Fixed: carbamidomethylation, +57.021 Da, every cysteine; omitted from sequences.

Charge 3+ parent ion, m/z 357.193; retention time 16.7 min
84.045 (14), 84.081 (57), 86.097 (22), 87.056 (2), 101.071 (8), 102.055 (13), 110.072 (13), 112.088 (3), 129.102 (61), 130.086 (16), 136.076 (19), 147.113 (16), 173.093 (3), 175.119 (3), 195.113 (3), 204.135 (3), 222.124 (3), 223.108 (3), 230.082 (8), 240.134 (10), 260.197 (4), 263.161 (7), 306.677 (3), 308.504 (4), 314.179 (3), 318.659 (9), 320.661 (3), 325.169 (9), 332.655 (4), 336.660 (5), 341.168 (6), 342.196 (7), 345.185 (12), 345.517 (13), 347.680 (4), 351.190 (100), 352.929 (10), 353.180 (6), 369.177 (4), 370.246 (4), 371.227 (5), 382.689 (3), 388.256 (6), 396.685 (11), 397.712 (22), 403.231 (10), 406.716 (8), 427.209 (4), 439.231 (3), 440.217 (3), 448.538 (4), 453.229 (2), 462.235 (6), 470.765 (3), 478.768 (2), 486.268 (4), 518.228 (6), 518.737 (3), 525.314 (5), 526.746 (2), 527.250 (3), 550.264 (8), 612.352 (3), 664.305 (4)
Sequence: EKEASHQLK (high, 99%)
Chemical formula: C45H76N14O16
Theoretical neutral mass: 1068.5564 Da
Cleavages seen: 8 of 8
Protein: Early endosome antigen 1 (EEA1, Q15075)
Position in protein: 922-930
Protein's organism: Homo sapiens
Measured neutral mass: 1068.557 Da
Assignments:
84.045  immonium E-H2O
84.081  immonium K-NH3
86.097  immonium L/I
101.071  immonium Q
102.055  a(1)
110.072  immonium H
129.102  y(1)-H2O
130.086  y(1)-NH3
147.113  y(1)
240.134  b(2)-H2O
260.197  y(2)
263.161  y(4)^2
306.677  y(5)^2
314.179  y(8)^3
332.655  b(6)-H2O^2
342.196  y(6)^2
351.190  prec-H2O^3
369.177  b(3)-H2O
370.246  y(3)-H2O
371.227  y(3)-NH3
388.256  y(3)
396.685  b(7)-H2O^2
397.712  y(7)-H2O^2
406.716  y(7)^2
440.217  b(4)-H2O
453.229  b(8)-H2O^2
462.235  b(8)^2
470.765  y(8)^2
525.314  y(4)
527.250  b(5)-H2O
612.352  y(5)
664.305  b(6)-H2O

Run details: In terms of species, the sample is from Homo sapiens. Experimental condition: material: glioblastoma cell line cells. Fragmentation technique: HCD.